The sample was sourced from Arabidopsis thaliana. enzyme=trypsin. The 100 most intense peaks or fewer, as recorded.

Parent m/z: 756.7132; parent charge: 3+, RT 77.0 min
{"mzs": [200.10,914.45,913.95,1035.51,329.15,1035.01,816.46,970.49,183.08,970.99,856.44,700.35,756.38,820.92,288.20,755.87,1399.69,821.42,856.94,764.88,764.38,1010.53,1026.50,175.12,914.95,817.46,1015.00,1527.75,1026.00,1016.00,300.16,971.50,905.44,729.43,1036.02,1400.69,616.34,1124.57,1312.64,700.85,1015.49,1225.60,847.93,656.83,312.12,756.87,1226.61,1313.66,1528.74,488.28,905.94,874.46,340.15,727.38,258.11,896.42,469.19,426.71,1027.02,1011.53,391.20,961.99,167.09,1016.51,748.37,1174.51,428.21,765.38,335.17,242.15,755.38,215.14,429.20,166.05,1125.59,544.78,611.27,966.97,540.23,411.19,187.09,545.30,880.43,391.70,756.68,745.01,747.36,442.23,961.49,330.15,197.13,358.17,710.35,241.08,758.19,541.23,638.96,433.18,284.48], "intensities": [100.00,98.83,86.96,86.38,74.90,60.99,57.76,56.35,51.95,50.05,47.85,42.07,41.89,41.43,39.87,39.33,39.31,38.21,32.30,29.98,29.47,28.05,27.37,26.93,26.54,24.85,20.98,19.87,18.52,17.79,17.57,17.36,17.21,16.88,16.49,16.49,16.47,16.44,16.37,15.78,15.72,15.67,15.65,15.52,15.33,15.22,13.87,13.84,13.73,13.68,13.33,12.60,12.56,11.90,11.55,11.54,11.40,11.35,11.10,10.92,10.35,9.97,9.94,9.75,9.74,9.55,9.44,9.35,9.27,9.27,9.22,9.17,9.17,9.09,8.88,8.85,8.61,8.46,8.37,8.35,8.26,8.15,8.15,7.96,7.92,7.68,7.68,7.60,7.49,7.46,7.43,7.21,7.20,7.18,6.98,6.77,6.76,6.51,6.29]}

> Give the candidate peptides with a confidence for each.
AQEIDALQSSTNH(cam)SLQAELR (90%)

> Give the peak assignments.
200.10 [b2]; 914.45 [y16^2 iso1]; 913.95 [y16^2]; 1035.51 [y18^2 iso1]; 329.15 [b3]; 1035.01 [y18^2]; 816.46 [y7]; 970.49 [y17^2]; 183.08 [b2-17]; 970.99 [y17^2 iso1]; 856.44 [y15^2]; 700.35 [y12^2]; 820.92 [y14^2]; 288.20 [y2]; 1399.69 [y12]; 821.42 [y14^2 iso1]; 856.94 [y15^2 iso1]; 764.88 [y13^2 iso1]; 764.38 [y13^2]; 1010.53 [y8]; 1026.50 [y18-17^2]; 175.12 [y1]; 914.95 [y16^2 iso2]; 817.46 [y7 iso1]; 1527.75 [y13]; 1026.00 [y18-18^2]; 300.16 [IDA internal]; 971.50 [y17^2 iso2]; 905.44 [y16-17^2]; 729.43 [y6]; 1036.02 [y18^2 iso2]; 1400.69 [y12 iso1]; 616.34 [y5]; 1124.57 [y9]; 1312.64 [y11]; 700.85 [y12^2 iso1]; 847.93 [y15-17^2]; 656.83 [y11^2]; 312.12 [b3-17]; 488.28 [y4]; 905.94 [y16-17^2 iso1]; 258.11 [QE internal]; 1011.53 [y8 iso1]; 961.99 [y17-17^2]; 428.21 [DALQ internal]; 765.38 [y13^2 iso2]; 242.15 [LQ internal]; 540.23 [b5-17]; 442.23 [b4]; 961.49 [y17-18^2]; 330.15 [b3 iso1]

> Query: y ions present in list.
y1, y2, y4, y5, y6, y7, y8, y9, y11, y12, y13, y14, y15, y16, y17 and y18.

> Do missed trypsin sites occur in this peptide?
None.